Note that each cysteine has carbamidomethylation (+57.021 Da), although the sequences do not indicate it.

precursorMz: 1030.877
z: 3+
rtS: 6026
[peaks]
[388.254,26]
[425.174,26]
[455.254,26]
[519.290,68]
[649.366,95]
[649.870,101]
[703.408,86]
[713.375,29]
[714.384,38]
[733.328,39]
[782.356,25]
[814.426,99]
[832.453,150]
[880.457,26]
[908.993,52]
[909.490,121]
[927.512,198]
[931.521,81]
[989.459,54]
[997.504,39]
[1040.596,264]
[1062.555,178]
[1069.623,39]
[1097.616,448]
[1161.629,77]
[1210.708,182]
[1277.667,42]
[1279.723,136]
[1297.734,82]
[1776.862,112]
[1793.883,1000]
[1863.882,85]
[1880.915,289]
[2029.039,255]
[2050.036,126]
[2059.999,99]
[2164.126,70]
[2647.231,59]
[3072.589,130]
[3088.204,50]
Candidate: LPGTATTATLIGLSPGSNYNVMVEALMGALK, 0.90
Theoretical neutral mass: 3089.6141 Da
Share of listed intensity explained: 81%
Source protein: Fibronectin (fn1b, A0A8C9ZX75)
Residues the ladder does not order: L1-A8, P15-N20, A25-L26, G28-K31
Labelled peaks:
y4 388.25
y5 519.29
y7 703.41
b8 713.38
b9 814.43
y8 832.45
b10-H2O 909.49
b10 927.51
y9 931.52
y19^2 997.50
b11 1040.60
y10 1062.56
a12 1069.62
b12 1097.62
y11 1161.63
b13 1210.71
b14-H2O 1279.72
b14 1297.73
y17-NH3 1776.86
y17 1793.88
y18-NH3 1863.88
y18 1880.92
b21 2029.04
y21 2164.13

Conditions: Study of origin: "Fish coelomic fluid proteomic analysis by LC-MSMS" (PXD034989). Peptides were generated by digestion with trypsin. Tandem mass spectra were obtained on timsTOF Pro.